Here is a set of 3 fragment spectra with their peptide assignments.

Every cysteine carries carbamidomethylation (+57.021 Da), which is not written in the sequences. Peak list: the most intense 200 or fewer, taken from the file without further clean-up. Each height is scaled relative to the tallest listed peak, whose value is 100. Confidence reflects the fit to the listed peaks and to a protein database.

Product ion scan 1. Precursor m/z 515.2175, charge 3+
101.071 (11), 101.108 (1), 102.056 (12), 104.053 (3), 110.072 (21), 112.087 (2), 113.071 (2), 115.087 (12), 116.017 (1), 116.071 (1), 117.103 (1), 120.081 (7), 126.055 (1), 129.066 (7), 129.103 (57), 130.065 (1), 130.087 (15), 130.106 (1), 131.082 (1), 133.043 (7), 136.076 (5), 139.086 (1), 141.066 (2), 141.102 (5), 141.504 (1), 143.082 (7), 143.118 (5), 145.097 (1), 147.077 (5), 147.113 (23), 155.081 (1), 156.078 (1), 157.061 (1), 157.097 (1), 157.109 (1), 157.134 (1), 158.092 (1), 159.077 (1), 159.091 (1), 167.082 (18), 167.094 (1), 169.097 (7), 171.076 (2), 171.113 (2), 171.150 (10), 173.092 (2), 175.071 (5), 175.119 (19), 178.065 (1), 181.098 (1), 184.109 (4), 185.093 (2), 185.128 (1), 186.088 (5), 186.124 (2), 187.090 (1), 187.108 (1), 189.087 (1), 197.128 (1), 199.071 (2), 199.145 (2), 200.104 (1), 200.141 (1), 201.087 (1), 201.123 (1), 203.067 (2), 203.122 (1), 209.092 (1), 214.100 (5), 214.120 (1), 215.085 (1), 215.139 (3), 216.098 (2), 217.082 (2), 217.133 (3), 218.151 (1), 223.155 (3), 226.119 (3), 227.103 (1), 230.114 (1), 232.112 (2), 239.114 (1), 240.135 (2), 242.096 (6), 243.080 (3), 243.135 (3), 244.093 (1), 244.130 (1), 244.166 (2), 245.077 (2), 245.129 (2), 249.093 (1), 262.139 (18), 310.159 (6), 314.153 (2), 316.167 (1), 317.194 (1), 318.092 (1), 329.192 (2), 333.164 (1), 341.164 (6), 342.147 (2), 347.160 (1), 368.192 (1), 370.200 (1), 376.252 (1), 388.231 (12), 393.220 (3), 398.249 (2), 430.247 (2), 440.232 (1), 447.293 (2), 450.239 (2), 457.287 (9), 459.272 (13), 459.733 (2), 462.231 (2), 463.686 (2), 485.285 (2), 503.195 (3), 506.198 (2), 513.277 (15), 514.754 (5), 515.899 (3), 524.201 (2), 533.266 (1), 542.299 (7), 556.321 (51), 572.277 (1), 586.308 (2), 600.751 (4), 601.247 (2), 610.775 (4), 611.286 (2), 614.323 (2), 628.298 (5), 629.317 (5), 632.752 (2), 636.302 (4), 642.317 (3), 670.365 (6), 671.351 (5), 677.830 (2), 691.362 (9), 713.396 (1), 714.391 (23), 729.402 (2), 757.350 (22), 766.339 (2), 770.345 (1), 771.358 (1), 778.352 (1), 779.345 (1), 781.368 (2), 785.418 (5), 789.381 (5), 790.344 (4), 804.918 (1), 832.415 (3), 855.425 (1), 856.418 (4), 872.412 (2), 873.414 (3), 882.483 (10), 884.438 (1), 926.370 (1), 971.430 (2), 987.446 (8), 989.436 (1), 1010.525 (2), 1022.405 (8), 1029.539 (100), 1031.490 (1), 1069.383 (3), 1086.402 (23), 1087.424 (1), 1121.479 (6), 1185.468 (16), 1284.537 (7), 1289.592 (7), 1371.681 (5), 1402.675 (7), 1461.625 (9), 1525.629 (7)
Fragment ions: [(147.113, "y1"), (262.139, "y2"), (189.087, "y3++"), (524.201, "y4"), (766.339, "y6"), (926.370, "y7"), (463.686, "y7++"), (1086.402, "y8"), (1185.468, "y9"), (1284.537, "y10"), (129.103, "y1-H2O"), (130.087, "y1-NH3"), (244.130, "y2-H2O"), (1022.405, "y8-CH4SO"), (1069.383, "y8-NH3"), (242.096, "b2-H2O"), (243.080, "b2-NH3"), (341.164, "b3-H2O"), (342.147, "b3-NH3"), (440.232, "b4-H2O"), (632.752, "b10-H2O++"), (101.071, "a1"), (232.112, "a2"), (101.108, "Imm-K"), (104.053, "Imm-M"), (133.043, "Imm-C(cam)"), (130.106, "y1-H2O 13C")]
Hits:
1. QMVVCCNKM(ox)DDK | near certain, 99%
PTMs: oxidation on M9; Bond coverage: 9 of 11

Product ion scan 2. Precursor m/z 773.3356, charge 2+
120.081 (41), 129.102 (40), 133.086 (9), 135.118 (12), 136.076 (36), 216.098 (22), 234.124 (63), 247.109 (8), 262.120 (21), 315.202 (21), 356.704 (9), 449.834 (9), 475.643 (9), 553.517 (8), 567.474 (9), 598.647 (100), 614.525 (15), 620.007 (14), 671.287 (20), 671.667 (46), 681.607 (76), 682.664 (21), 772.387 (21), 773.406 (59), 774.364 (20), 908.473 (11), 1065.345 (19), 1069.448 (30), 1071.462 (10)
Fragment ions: [(315.202, "y3"), (1069.448, "y9"), (262.120, "b2"), (129.102, "y1-H2O"), (234.124, "a2"), (120.081, "Imm-F"), (136.076, "Imm-Y")]
Hits:
1. NFNTTYCSENPAK | very likely, 90%
PTMs: only the fixed ones; Bond coverage: 3 of 12

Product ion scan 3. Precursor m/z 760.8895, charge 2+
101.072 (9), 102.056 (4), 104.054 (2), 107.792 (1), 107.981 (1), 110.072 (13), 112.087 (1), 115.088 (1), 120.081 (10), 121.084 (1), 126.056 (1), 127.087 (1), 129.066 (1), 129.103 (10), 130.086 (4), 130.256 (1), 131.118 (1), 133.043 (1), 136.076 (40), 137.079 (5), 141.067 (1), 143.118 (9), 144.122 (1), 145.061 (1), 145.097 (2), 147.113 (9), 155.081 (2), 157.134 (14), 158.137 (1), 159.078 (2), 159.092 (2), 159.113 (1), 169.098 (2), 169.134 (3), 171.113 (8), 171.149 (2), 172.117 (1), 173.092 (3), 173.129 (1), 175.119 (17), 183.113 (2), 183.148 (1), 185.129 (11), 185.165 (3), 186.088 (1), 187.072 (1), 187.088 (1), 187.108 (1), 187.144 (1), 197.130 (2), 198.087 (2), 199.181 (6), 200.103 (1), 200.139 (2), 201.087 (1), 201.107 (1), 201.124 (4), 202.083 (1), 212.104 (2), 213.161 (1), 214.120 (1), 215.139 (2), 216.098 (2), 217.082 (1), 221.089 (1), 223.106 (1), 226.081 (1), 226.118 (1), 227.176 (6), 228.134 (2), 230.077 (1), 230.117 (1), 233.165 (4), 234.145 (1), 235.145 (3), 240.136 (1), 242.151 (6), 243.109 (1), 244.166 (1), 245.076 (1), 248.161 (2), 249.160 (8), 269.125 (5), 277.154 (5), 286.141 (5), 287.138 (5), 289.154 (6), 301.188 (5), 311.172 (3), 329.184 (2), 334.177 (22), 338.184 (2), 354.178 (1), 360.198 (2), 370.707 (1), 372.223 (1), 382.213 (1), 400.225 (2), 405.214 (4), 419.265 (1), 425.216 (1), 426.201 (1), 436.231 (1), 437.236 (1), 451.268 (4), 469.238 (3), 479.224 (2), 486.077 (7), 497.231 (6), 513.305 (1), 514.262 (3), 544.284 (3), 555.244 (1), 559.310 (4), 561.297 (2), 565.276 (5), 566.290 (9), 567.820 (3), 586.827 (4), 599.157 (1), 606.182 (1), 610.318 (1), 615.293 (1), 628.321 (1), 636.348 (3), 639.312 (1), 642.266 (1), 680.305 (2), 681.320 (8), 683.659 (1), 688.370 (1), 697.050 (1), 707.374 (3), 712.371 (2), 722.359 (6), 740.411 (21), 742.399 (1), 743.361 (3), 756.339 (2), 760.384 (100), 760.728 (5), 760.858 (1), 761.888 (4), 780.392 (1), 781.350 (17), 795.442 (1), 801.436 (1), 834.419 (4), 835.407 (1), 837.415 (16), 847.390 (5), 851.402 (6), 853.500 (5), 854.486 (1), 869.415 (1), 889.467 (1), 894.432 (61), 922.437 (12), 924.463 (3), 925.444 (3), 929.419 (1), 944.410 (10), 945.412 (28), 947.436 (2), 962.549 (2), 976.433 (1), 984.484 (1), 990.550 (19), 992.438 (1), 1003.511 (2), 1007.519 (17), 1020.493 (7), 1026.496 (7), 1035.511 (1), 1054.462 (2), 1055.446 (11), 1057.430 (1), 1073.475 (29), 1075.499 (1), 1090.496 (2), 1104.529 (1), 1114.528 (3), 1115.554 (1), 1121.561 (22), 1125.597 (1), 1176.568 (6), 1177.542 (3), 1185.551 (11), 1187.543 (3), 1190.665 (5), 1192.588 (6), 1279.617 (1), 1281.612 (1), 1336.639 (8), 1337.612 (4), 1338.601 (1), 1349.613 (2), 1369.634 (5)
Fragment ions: [(175.119, "y1"), (338.184, "y2"), (451.268, "y3"), (566.290, "y4"), (681.320, "y5"), (780.392, "y6"), (837.415, "y7"), (894.432, "y8"), (1007.519, "y9"), (1121.561, "y10"), (1192.588, "y11"), (1279.617, "y12"), (1336.639, "y13"), (185.129, "b2"), (242.151, "b3"), (329.184, "b4"), (400.225, "b5"), (514.262, "b6"), (1104.529, "y10-NH3"), (311.172, "b4-H2O"), (382.213, "b5-H2O"), (497.231, "b6-NH3"), (610.318, "b7-NH3"), (157.134, "a2"), (301.188, "a4"), (372.223, "a5"), (198.087, "internal AGS-H2O"), (214.120, "internal GGV"), (216.098, "internal AGS"), (228.134, "internal LGG"), (287.138, "internal AGSA"), (112.087, "Imm-R-NH3"), (136.076, "Imm-Y"), (137.079, "Imm-Y 13C"), (158.137, "a2 13C")]
Hits:
1. IAGSANLGGVDDLYR | near certain, 99%
PTMs: none; Bond coverage: 13 of 14

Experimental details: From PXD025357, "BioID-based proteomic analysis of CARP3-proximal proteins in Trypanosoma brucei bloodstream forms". Origin (species): Trypanosoma brucei. The study asks which proteins lie close to the flagellar tip protein CARP3, which is needed for social motility and tsetse fly salivary gland colonization in Trypanosoma brucei. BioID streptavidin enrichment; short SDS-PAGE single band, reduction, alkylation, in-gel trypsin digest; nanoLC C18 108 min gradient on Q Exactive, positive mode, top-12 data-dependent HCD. Enzymatic digestion was performed using trypsin. Run on Q Exactive. Multiply charged fragments may be listed at their singly charged m/z, since the data were charge-deconvoluted.